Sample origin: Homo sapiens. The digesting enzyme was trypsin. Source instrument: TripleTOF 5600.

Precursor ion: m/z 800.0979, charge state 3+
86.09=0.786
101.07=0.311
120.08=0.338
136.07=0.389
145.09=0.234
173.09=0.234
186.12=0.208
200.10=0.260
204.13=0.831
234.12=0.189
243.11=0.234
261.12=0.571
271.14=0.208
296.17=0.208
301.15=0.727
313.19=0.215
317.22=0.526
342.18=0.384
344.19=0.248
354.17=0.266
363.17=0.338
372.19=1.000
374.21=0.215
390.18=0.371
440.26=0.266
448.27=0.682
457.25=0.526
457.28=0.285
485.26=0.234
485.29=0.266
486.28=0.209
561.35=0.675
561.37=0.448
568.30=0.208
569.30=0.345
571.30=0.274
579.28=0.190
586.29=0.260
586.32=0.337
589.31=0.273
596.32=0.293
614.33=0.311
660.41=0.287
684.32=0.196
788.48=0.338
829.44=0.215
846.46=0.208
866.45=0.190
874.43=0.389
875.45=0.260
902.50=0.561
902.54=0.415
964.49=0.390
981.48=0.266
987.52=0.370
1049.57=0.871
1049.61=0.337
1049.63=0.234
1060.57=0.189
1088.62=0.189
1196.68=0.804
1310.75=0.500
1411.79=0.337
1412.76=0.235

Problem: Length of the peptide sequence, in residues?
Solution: Peptide length = 21 residues.

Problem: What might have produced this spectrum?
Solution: TAQAIEPYITNFFNQVLMLGK
Probability correct: 0.99

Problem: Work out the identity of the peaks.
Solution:
86.09	imm L/I
145.09	a2
186.12	y2-H2O
204.13	y2
271.14	AQA internal
301.15	b3
317.22	y3
342.18	NQV internal
344.19	a4
354.17	b4-H2O
363.17	TNF internal
372.19	b4
374.21	PYI internal
390.18	FNQ internal
448.27	y4
457.28	VLML internal
561.35	y5
660.41	y6
788.48	y7
874.43	b8
902.50	y8
987.52	b9
1049.57	y9